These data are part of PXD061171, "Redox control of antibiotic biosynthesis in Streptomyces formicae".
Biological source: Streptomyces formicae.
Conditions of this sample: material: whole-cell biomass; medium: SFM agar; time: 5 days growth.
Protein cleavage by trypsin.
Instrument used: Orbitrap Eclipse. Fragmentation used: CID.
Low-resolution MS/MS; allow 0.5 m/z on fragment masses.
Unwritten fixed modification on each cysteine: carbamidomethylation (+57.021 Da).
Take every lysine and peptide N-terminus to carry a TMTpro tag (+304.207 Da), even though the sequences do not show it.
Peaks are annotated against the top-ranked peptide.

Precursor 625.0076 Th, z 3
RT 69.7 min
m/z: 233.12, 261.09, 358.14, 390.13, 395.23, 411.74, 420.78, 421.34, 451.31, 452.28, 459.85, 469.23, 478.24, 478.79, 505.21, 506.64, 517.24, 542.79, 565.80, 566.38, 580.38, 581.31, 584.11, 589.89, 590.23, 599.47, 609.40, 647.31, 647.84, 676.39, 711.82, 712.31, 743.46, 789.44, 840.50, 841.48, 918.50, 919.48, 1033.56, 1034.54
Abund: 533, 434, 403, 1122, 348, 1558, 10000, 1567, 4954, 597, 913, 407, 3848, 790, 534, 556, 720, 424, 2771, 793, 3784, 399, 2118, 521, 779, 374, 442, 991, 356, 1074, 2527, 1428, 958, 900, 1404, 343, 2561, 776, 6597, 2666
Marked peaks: 451.31 (y1+ +K), 580.38 (y2+ +E), 743.46 (y3+ +Y), 840.50 (y4+ +P), 420.78 (y4++), 478.24 (y5++ +D), 542.79 (y6++ +E), 599.47 (y7++ +L), 676.39 (b3+ +EIE), 789.44 (b4+ +L), 918.50 (b5+ +E), 459.85 (b5++), 1033.56 (b6+ +D), 517.24 (b6++), 565.80 (b7++ +P), 647.31 (b8++ +Y), 711.82 (b9++ +E), 469.23 (y5-H2O++), 452.28 (y1+ isotope), 581.31 (y2+ isotope), 841.48 (y4+ isotope), 919.48 (b5+ isotope), 1034.54 (b6+ isotope)
Peptide: EIELEDPYEK, 0.99
Monoisotopic mass: 1872.0014 Da; Precursor error: -0.2 ppm; Bonds covered: 7 of 9; Measured neutral mass: 1872.001 Da